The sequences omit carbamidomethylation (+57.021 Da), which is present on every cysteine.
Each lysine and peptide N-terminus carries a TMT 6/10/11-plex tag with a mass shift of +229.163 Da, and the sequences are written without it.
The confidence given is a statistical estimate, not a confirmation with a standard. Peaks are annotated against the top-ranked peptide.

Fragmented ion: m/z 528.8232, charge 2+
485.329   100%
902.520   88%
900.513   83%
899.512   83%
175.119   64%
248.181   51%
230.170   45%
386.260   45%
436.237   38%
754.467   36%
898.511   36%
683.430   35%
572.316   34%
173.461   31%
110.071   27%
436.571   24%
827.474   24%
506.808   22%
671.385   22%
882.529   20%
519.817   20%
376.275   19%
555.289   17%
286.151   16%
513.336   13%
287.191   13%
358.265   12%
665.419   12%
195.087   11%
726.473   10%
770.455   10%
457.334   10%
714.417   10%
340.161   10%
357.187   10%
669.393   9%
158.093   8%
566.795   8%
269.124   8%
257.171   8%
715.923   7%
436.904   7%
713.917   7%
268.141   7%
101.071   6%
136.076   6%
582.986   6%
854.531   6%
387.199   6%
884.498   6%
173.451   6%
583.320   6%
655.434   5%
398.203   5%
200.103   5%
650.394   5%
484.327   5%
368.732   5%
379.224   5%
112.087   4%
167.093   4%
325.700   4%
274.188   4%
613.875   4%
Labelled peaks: 175.119: y1 +R, 572.316: y5, 671.385: y6 +V, 770.455: y7 +V, 287.191: b1 +G, 386.260: b2 +V, 485.329: b3 +V, 683.430: b5 +PT, 754.467: b6 +A, 882.529: b7 +Q, 158.093: y1-NH3, 286.151: y2-NH3, 357.187: y3-NH3, 555.289: y5-NH3, 665.419: b5-H2O, 358.265: a2, 457.334: a3, 655.434: a5, 726.473: a6, 854.531: a7, 519.817: precursor-H2O 2+, 398.203: PTAQ internal, 101.071: immonium Q, 112.087: immonium R-NH3, 230.170: whole tag
Sequence: GVVPTAQR, almost certain, 99%
Theoretical neutral mass: 1055.6290 Da | Error: +2.7 ppm | Bonds covered: 6 of 7 | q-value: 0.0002 | Protein: Brain mitochondrial carrier protein 1 (SLC25A14, O95258) | Species: Homo sapiens | Neutral mass: 1055.632 Da

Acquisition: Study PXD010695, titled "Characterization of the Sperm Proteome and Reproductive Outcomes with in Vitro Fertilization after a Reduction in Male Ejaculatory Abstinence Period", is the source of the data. Taxonomy: Homo sapiens. Sample conditions: material: sperm from semen; clinical group: normal. For digestion, trypsin was used. Recorded with HCD fragmentation (instrument: Orbitrap Fusion).